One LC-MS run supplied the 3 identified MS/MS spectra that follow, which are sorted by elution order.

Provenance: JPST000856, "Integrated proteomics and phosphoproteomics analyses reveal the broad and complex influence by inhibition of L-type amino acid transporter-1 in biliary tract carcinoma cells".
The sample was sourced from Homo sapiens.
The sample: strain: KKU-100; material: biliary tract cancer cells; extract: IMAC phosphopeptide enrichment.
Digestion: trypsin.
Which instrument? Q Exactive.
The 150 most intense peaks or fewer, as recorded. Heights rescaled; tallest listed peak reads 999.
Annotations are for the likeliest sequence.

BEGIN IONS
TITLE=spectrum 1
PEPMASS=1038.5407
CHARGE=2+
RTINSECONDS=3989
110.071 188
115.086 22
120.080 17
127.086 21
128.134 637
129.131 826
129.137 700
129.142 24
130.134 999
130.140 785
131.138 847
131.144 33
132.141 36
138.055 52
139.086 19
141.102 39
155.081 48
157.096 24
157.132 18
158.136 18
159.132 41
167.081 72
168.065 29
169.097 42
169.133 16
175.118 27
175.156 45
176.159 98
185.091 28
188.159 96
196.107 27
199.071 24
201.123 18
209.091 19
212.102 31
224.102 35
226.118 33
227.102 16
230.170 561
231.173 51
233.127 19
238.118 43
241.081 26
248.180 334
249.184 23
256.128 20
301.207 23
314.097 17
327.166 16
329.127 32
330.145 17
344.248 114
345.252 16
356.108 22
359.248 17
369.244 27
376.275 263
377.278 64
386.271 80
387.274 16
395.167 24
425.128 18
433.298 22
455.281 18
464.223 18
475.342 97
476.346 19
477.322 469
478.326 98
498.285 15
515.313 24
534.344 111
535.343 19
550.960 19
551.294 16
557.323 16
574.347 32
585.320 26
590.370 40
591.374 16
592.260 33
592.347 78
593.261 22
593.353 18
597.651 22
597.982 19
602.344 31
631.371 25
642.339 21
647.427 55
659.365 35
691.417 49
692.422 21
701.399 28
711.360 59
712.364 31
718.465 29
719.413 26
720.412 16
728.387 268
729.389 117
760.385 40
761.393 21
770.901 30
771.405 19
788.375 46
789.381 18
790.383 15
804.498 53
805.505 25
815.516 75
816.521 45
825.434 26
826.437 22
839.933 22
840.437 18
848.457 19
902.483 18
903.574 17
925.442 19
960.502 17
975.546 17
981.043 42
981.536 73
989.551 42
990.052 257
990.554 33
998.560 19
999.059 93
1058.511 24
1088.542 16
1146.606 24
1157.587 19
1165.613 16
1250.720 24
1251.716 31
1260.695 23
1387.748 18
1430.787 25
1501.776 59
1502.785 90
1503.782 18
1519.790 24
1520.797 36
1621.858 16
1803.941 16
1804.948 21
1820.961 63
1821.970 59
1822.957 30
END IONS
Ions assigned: [(128.134, "reporter"), (129.131, "reporter"), (129.137, "reporter"), (129.142, "reporter"), (130.134, "reporter"), (130.140, "reporter"), (131.138, "reporter"), (131.144, "reporter"), (132.141, "reporter+i"), (230.170, "whole tag"), (231.173, "whole tag+i"), (359.248, "y1-NH3"), (376.275, "y1"), (377.278, "y1+i"), (386.271, "b1"), (387.274, "b1+i"), (477.322, "y2"), (478.326, "y2+i"), (498.285, "b2-NH3"), (515.313, "b2"), (574.347, "a3"), (585.320, "b3-NH3"), (592.347, "y3"), (593.353, "y3+i"), (602.344, "b3"), (631.371, "a4"), (642.339, "b4-NH3"), (659.365, "b4"), (691.417, "y4"), (692.422, "y4+i"), (728.387, "b5-H3PO4"), (729.389, "b5-H3PO4+i"), (804.498, "y5"), (805.505, "y5+i"), (825.434, "b6-H3PO4"), (826.437, "b6-H3PO4+i"), (903.574, "y6"), (989.551, "precursor-H3PO4(2+)"), (1250.720, "y9"), (1251.716, "y9+i"), (1501.776, "b12-H3PO4"), (1502.785, "b12-H3PO4+i"), (1503.782, "b12-H3PO4+2i")]
Peptide: [TMT6plex]-RESGS[Phospho]PYSVLVDTK[TMT6plex]
P(correct): 98%
Alternative assignments: none found
Modified residues: a TMT 6/10/11-plex tag on the N-terminus, phosphorylation on S5 and a TMT 6/10/11-plex tag on K14; Error: -1.8 ppm; Observed mass: 2075.067 Da; Residues whose order the peaks leave open: P6-S8

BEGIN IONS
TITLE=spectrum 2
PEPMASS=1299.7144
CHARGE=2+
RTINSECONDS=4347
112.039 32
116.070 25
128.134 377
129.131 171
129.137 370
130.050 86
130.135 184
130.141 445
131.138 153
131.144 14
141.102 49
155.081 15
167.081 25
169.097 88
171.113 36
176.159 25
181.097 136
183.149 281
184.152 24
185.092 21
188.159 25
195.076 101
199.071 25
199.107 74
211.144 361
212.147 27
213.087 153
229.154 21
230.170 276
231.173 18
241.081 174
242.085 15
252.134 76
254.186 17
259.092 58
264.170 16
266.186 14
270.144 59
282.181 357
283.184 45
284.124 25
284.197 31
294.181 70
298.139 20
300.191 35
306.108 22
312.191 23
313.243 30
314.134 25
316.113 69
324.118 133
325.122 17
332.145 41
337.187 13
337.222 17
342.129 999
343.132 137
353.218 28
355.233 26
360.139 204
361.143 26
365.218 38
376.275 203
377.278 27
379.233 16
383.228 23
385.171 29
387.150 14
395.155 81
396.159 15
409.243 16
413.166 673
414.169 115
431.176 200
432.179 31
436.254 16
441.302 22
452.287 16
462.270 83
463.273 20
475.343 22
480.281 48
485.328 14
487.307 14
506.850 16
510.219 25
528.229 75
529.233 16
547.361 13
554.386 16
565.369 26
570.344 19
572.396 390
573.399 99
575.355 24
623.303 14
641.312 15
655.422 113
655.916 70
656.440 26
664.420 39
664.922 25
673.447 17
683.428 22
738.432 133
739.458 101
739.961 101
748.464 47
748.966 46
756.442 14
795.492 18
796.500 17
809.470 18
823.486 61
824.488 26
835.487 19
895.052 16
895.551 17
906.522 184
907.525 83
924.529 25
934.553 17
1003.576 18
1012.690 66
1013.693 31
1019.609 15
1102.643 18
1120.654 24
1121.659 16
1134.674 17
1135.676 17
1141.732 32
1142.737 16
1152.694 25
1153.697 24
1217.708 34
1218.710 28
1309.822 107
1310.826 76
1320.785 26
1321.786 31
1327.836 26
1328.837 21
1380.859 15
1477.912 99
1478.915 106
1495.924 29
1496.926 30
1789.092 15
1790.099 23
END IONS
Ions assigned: [(128.134, "reporter"), (129.131, "reporter"), (129.137, "reporter"), (130.135, "reporter"), (130.141, "reporter"), (131.138, "reporter"), (131.144, "reporter"), (141.102, "internal AP-CO"), (169.097, "internal AP"), (171.113, "internal TP-CO"), (181.097, "internal TP-H2O"), (183.149, "internal PL-CO"), (184.152, "internal PL-CO+i"), (199.107, "internal TP"), (211.144, "internal PL"), (212.147, "internal PL+i"), (230.170, "whole tag"), (231.173, "whole tag+i"), (241.081, "b2-H2O"), (242.085, "b2-H2O+i"), (252.134, "internal TAP-H2O"), (259.092, "b2"), (270.144, "internal TAP"), (282.181, "internal APL"), (283.184, "internal APL+i"), (298.139, "internal PAE"), (332.145, "a3"), (337.187, "internal PAPA"), (342.129, "b3-H2O"), (343.132, "b3-H2O+i"), (353.218, "internal APLA"), (360.139, "b3"), (361.143, "b3+i"), (376.275, "y1"), (377.278, "y1+i"), (379.233, "internal PLAP"), (383.228, "internal TAPL"), (413.166, "b4-H2O"), (414.169, "b4-H2O+i"), (431.176, "b4"), (432.179, "b4+i"), (475.343, "y2"), (487.307, "internal EK[TMT6plex]"), (510.219, "b5-H2O"), (528.229, "b5"), (529.233, "b5+i"), (554.386, "y3-H2O"), (572.396, "y3"), (573.399, "y3+i"), (623.303, "b6-H2O"), (641.312, "b6"), (673.447, "y4"), (739.458, "y10-H2O(2+)"), (739.961, "y10-H2O(2+)+i"), (748.464, "y10(2+)"), (748.966, "y10(2+)+i"), (756.442, "internal PAEK[TMT6plex]T"), (823.486, "internal PAPAEK[TMT6plex]"), (824.488, "internal PAPAEK[TMT6plex]+i"), (895.052, "y13-H3PO4(2+)"), (895.551, "y13-H3PO4(2+)+i"), (1012.690, "y5-H2O"), (1013.693, "y5-H2O+i"), (1141.732, "y6-H2O"), (1142.737, "y6-H2O+i"), (1309.822, "y8-H2O"), (1310.826, "y8-H2O+i"), (1327.836, "y8"), (1328.837, "y8+i"), (1380.859, "y9-H2O"), (1477.912, "y10-H2O"), (1478.915, "y10-H2O+i"), (1495.924, "y10"), (1496.926, "y10+i"), (1789.092, "y13-H3PO4"), (1790.099, "y13-H3PO4+i")]
Peptide: [Acetyl]-SETAPLAPT[Phospho]IPAPAEK[TMT6plex]TPVK[TMT6plex]
P(correct): 90%
Alternative assignments: [Acetyl]-SETAPLAPTIPAPAEK[TMT6plex]T[Phospho]PVK[TMT6plex] (confidence 5%)
Localization is not certain.
Modified residues: acetylation on the N-terminus, phosphorylation on T9, a TMT 6/10/11-plex tag on K16 and a TMT 6/10/11-plex tag on K20; Error: +0.7 ppm; Observed mass: 2597.414 Da; Residues whose order the peaks leave open: S1-E2, A7-I10, P11-A12, P13-K16

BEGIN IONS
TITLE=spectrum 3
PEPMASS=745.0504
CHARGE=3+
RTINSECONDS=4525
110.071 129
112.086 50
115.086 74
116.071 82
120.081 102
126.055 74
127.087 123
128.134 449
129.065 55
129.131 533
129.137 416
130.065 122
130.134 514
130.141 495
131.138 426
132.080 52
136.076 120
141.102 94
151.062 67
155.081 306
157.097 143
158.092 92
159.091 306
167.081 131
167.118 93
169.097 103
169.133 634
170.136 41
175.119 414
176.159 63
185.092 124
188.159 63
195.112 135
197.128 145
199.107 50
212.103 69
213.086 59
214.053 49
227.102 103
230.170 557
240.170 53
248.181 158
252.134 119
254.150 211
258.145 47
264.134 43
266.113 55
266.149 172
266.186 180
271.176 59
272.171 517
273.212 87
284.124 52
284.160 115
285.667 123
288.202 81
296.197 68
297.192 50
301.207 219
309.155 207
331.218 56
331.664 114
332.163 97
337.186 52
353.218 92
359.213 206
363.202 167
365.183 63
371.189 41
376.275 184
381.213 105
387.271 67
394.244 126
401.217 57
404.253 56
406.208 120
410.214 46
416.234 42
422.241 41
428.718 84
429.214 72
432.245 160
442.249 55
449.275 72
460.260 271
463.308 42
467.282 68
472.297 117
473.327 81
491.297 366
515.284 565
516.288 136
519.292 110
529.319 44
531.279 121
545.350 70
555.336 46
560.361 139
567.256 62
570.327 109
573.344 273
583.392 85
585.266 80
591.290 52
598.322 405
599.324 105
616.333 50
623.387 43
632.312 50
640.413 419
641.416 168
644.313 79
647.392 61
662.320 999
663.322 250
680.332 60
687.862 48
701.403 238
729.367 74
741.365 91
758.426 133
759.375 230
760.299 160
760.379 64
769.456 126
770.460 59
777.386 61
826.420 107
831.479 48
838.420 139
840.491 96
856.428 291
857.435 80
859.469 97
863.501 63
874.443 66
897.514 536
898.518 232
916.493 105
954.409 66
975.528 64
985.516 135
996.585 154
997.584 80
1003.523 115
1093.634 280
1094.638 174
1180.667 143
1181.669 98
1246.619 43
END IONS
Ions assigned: [(112.086, "imm R-NH3"), (128.134, "reporter"), (129.131, "reporter"), (129.137, "reporter"), (130.134, "reporter"), (130.141, "reporter"), (131.138, "reporter"), (158.092, "y1-NH3"), (175.119, "y1"), (230.170, "whole tag"), (254.150, "internal PVG"), (266.113, "internal EGP-H2O"), (266.149, "internal PVS-H2O"), (271.176, "y2-NH3"), (273.212, "a1"), (284.124, "internal EGP"), (284.160, "internal PVS"), (288.202, "y2"), (296.197, "internal PVV"), (301.207, "b1"), (353.218, "internal GPVV"), (381.213, "internal PPVS"), (387.271, "y3"), (404.253, "a2"), (432.245, "b2"), (515.284, "b3-H3PO4"), (516.288, "b3-H3PO4+i"), (583.392, "y5"), (585.266, "a3"), (623.387, "y6-NH3"), (640.413, "y6"), (641.416, "y6+i"), (662.320, "b4-H3PO4"), (663.322, "b4-H3PO4+i"), (759.375, "b5-H3PO4"), (760.299, "b4"), (760.379, "b5-H3PO4+i"), (769.456, "y7"), (770.460, "y7+i"), (840.491, "y8"), (856.428, "b6-H3PO4"), (857.435, "b6-H3PO4+i"), (897.514, "y9"), (898.518, "y9+i"), (954.409, "b6"), (996.585, "y10"), (997.584, "y10+i"), (1093.634, "y11"), (1094.638, "y11+i"), (1180.667, "y12"), (1181.669, "y12+i")]
Peptide: [TMT6plex]-AMT[Phospho]M[Oxidation]PPVSPVGAEGPVVLR
P(correct): 90%
Alternative assignments: [TMT6plex]-AM[Oxidation]T[Phospho]MPPVSPVGAEGPVVLR (confidence 5%)
Localization is not certain.
Modified residues: a TMT 6/10/11-plex tag on the N-terminus, phosphorylation on T3 and oxidation on M4; Error: +1.9 ppm; Observed mass: 2232.129 Da; Residues whose order the peaks leave open: T3-M4, P15-V16